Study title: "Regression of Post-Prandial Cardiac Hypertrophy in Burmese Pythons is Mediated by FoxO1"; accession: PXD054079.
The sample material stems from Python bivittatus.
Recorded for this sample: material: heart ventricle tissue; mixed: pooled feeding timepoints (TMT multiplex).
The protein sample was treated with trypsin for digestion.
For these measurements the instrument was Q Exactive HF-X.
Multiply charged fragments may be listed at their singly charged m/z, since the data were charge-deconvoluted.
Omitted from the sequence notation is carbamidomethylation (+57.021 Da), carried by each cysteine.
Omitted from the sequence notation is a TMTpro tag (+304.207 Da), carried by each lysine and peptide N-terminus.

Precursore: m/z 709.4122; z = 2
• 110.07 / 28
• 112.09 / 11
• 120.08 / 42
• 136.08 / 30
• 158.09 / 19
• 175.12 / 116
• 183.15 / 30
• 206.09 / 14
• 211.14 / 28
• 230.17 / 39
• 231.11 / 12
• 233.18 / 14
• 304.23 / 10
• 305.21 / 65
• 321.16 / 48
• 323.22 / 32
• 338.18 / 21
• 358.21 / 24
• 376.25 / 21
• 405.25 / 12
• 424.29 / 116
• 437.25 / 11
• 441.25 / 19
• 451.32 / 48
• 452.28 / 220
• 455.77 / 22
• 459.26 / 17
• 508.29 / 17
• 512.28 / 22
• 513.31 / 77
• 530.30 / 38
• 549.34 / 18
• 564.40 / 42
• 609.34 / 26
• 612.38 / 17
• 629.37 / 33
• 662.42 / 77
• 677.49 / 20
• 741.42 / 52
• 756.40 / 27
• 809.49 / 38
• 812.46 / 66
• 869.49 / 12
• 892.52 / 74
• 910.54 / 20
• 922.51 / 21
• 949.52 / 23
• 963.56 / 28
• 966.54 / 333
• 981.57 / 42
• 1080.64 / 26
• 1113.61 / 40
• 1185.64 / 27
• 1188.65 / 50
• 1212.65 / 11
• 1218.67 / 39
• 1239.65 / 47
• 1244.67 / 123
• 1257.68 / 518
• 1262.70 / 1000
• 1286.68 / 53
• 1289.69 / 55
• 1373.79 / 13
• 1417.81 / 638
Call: FPLFTAVYR
Posterior probability: 99%
Other contenders: none found
Cleavages seen: 8 of 8
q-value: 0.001
Protein: Glycerol-3-phosphate dehydrogenase [NAD(+)] (LOC103053874, A0A9F2R8B7)
Measured neutral mass: 1416.810 Da
Interpreted peaks:
- precursor, 1417.81
- y8, 966.54
- b1, 452.28
- a1, 424.29
- y1, 175.12
- b3, 662.42
- b5-H2O, 892.52
- whole tag, 305.21
- y2-NH3, 321.16
- immonium F, 120.08
- b6, 981.57
- internal-PLFTA, 530.30
- b4, 809.49
- internal-PLFTAV, 629.37
- immonium Y, 136.08
- b6-H2O, 963.56
- y6, 756.40
- y5, 609.34
- b7, 1080.64
- internal-PLF, 358.21
- y8-NH3, 949.52
- y2, 338.18
- b5, 910.54
- y1-NH3, 158.09
- b2, 549.34
- internal-PLFT, 459.26
- y4, 508.29
- y7, 869.49
- immonium R-NH3, 112.09
- y3, 437.25